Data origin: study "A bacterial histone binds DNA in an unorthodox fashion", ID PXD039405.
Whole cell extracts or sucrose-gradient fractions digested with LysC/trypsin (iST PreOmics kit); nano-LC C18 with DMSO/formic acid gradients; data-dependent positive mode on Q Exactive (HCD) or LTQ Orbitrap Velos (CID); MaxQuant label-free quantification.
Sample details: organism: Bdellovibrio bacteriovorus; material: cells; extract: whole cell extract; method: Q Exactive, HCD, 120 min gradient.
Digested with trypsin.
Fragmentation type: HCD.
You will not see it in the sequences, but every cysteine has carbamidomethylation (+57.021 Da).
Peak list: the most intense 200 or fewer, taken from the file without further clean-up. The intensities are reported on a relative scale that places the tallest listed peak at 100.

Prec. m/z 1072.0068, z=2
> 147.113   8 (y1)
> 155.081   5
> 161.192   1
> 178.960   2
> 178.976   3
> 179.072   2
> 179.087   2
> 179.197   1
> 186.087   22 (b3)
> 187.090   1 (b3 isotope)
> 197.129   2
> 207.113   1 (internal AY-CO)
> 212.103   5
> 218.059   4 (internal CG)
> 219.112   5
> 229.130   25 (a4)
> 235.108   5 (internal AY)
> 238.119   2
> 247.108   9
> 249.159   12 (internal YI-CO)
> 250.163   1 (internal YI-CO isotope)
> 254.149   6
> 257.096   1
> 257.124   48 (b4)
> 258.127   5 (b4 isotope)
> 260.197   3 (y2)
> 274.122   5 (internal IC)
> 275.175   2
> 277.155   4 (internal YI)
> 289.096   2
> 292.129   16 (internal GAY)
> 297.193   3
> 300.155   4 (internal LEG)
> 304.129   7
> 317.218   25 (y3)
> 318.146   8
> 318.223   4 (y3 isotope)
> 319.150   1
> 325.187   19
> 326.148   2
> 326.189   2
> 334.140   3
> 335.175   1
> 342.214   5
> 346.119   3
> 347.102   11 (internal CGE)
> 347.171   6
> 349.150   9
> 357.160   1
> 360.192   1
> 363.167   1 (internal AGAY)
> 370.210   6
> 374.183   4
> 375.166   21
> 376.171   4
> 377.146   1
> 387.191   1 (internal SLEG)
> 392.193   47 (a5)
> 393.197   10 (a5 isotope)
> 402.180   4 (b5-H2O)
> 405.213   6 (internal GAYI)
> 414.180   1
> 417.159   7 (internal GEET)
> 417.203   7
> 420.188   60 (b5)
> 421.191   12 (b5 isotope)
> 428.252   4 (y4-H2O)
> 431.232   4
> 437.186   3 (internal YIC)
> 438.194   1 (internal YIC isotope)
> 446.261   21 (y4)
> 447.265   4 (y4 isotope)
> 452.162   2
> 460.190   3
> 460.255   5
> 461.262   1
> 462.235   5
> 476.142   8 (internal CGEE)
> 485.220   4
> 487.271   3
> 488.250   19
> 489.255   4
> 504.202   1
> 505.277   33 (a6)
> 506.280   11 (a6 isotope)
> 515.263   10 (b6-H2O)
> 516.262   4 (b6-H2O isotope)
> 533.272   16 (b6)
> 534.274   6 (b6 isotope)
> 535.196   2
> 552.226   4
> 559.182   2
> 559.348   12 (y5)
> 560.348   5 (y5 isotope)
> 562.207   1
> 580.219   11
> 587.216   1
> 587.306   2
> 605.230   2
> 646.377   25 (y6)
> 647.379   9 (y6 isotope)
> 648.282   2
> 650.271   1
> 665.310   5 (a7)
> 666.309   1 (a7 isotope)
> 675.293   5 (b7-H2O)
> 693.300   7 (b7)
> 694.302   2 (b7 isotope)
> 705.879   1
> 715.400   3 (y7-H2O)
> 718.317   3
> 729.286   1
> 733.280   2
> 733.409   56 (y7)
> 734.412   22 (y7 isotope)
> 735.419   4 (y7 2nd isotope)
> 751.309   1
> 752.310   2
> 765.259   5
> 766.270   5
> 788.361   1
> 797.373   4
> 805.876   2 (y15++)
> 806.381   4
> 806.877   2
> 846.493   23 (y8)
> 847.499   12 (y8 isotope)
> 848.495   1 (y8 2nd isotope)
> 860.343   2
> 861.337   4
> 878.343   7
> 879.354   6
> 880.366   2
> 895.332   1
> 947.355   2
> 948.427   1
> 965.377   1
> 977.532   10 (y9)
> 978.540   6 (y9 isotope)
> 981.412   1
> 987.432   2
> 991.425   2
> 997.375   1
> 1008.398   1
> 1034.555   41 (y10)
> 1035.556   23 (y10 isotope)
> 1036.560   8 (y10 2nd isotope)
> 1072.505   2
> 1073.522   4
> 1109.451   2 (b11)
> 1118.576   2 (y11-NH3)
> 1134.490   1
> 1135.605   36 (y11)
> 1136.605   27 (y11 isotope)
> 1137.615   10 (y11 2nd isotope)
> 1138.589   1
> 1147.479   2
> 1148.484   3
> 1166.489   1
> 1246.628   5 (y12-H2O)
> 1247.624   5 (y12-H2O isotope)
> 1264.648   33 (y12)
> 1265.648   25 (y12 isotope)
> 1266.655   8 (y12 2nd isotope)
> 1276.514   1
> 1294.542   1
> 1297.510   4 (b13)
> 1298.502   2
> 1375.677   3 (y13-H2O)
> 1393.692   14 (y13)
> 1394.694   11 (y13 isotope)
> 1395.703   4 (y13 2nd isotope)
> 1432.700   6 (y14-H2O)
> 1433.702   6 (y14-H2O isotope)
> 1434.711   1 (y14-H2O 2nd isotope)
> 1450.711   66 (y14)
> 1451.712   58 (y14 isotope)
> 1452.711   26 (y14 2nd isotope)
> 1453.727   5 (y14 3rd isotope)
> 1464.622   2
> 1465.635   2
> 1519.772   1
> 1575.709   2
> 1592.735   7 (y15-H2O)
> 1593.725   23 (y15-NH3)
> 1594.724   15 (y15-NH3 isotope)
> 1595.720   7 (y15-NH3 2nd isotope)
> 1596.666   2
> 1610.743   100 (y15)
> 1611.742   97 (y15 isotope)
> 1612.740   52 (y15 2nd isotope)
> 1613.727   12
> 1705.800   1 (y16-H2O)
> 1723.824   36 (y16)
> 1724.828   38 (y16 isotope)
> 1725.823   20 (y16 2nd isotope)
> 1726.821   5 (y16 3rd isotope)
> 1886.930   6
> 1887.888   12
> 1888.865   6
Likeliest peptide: GAGAYICGEETGMISSLEGLK
How sure: almost certain, 99%
Molecular formula: C90H147N23O33S2
Theoretical neutral mass: 2141.9973 Da
Backbone bonds with an ion: 18 of 20